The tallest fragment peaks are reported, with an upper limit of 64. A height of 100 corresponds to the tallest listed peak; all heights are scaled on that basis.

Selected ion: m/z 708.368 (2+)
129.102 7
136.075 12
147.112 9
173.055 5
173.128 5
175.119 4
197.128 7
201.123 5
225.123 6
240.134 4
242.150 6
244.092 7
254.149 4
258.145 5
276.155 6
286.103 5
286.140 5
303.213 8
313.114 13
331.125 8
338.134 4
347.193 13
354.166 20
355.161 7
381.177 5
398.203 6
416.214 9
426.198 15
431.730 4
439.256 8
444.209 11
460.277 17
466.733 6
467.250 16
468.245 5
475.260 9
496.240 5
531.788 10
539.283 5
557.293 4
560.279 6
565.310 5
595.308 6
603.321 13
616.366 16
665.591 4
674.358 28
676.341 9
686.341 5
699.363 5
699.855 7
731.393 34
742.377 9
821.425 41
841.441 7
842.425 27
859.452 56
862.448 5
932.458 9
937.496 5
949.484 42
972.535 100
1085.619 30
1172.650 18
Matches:
* GDASLLQDGVLAEK: 90%
PTMs: none
Chemical formula: C60H102N16O23
Calculated mass: 1414.7304 Da
Intensity explained: 56%
Fragment annotation: 129.10 y1-H2O; 147.11 y1; 173.06 b2; 173.13 internal SL-CO; 201.12 internal SL; 242.15 internal LQ; 244.09 b3; 258.15 y2-H2O; 276.16 y2; 313.11 b4-H2O; 331.13 b4; 347.19 y3; 416.21 a5; 426.20 b5-H2O; 444.21 b5; 460.28 y4; 539.28 b6-H2O; 557.29 b6; 616.37 y6; 699.36 parent-H2O^2; 699.86 parent-NH3^2; 731.39 y7; 841.44 y8-H2O; 842.43 y8-NH3; 859.45 y8; 972.54 y9; 1085.62 y10; 1172.65 y11

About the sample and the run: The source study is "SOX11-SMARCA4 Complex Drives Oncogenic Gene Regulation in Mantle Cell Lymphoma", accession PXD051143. The sample derives from Homo sapiens. Proteolysis was carried out with trypsin. Fragmentation: HCD; instrument: Orbitrap Fusion Lumos.